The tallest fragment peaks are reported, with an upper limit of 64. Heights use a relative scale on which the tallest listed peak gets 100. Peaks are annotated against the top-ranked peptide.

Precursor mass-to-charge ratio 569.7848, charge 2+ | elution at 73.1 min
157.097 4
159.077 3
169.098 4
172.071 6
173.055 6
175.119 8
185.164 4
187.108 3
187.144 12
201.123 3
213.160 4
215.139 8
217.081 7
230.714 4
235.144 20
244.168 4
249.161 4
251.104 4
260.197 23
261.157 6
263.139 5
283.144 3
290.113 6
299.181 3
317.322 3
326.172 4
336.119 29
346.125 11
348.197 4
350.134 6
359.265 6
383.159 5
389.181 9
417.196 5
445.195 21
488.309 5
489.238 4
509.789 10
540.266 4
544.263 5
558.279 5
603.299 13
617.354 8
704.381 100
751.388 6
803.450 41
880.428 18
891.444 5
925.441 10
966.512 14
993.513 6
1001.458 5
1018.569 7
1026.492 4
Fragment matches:
704.381,y(6)
803.450,y(7)
336.119,b(3)
260.197,y(2)
445.195,internal VSEE
235.144,internal YV-CO
966.512,y(8)
346.125,internal SEE
617.354,y(5)
217.081,internal SE
359.265,y(3)
173.055,b(2)
263.139,internal YV
488.309,y(4)
169.098,internal VS-H2O
213.160,internal VL
185.164,internal VL-CO
187.108,internal VS
Peptide: GDYVSEEVLK
How sure: 99%
PTMs: none
Formula: C50H79N11O19
Calculated monoisotopic mass: 1137.5554 Da
Matched intensity: 59%
Cleavages seen: 7 of 9
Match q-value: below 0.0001
Protein match: Potassium channel protein (kch, O67715)
Order not fixed by the main ion series: G1-D2, L9-K10

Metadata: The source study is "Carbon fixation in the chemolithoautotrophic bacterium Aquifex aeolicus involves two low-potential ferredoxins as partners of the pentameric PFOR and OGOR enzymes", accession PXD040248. Origin (species): Aquifex aeolicus. Shotgun proteomic profiling of the chemolithoautotrophic hyperthermophile Aquifex aeolicus grown on hydrogen, thiosulfate and CO2, to check which carbon fixation enzymes (reverse TCA cycle, putative Wood-Ljungdahl-like pathway) are produced. These two runs are duplicate total-protein extracts prepared with the S-Trap method; there is no experimental contrast. The sample: strain: VF5; material: cells; medium: SME mineral medium with thiosulfate under H2/CO2; time: late exponential phase; extract: total protein extract (5% SDS), S-Trap digestion. Proteins were digested with trypsin. Acquisition: HCD on Q Exactive.